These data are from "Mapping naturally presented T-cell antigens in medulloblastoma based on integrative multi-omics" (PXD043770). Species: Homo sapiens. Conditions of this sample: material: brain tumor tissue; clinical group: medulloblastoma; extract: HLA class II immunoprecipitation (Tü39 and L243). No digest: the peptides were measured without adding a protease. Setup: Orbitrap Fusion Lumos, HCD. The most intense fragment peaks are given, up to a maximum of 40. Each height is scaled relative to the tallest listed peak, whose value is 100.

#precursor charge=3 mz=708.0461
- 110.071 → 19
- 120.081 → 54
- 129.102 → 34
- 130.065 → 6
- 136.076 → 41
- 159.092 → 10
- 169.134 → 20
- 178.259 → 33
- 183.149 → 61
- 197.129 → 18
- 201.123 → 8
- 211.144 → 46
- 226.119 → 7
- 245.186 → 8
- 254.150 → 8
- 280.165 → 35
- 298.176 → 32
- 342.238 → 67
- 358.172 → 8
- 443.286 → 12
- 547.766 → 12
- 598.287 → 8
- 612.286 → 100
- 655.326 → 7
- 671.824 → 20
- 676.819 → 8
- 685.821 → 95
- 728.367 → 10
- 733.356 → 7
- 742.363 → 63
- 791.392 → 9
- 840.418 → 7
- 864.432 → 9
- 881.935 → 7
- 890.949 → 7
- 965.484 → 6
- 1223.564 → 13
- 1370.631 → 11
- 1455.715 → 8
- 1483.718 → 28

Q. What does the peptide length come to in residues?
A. It contains 19 residues.

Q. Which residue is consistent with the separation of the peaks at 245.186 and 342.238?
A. The spacing comes out at 97.052. That corresponds to proline (P), residue mass 97.053.

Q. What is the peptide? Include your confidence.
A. HGERAELATEEFLPVTPIL
Conf.: very strong
Other possibilities: none

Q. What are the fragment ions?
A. 110.071 -> imm. H; 120.081 -> imm. F; 169.134 -> int(PV-28); 183.149 -> int(LP-28); 197.129 -> int(PV); 201.123 -> int(VT); 211.144 -> int(LP); 245.186 -> y2; 280.165 -> int(PVT-18); 298.176 -> int(PVT); 342.238 -> y3; 443.286 -> y4; 547.766 -> b10^2+; 612.286 -> b11^2+; 676.819 -> b12-18^2+; 685.821 -> b12^2+; 733.356 -> b13-18^2+; 742.363 -> b13^2+; 840.418 -> b15^2+; 864.432 -> b8; 881.935 -> b16-18^2+; 890.949 -> b16^2+; 965.484 -> b9; 1223.564 -> b11; 1370.631 -> b12; 1455.715 -> a13; 1483.718 -> b13

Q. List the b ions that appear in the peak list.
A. b8, b9, b10, b11, b12, b13, b15 and b16.

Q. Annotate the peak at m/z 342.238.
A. That peak, m/z 342.238, is y3: the last 3 residues (PIL), charge 1+.